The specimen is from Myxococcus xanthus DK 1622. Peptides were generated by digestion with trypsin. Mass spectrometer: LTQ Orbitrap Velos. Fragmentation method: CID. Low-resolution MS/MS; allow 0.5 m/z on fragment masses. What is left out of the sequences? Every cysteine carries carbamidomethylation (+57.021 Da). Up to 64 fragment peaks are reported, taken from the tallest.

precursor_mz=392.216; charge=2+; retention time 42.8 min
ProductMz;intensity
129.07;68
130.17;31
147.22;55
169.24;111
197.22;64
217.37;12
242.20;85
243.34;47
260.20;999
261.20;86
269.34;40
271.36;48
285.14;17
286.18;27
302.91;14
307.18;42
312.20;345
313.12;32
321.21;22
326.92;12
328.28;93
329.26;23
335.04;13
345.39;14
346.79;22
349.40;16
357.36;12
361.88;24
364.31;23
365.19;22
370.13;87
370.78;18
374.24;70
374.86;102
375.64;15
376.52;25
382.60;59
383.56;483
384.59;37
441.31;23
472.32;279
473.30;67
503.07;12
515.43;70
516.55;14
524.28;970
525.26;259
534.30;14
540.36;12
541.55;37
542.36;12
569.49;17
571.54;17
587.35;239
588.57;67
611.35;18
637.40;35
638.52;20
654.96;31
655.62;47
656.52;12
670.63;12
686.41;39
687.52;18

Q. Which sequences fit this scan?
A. PVDPDIK - very high, 99%

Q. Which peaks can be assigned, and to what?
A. {"y2": 260.20, "b5": 524.28, "precursor-H2O(2+)": 383.56, "b3": 312.20, "y4": 472.32, "b5 13C": 525.26, "y5": 587.35, "a2": 169.24, "y2-H2O": 242.20, "y4 13C": 473.30, "b2": 197.22, "y1": 147.22, "y6": 686.41, "b6": 637.40, "y6 13C": 687.52}

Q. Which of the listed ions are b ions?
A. b2, b3, b5 and b6.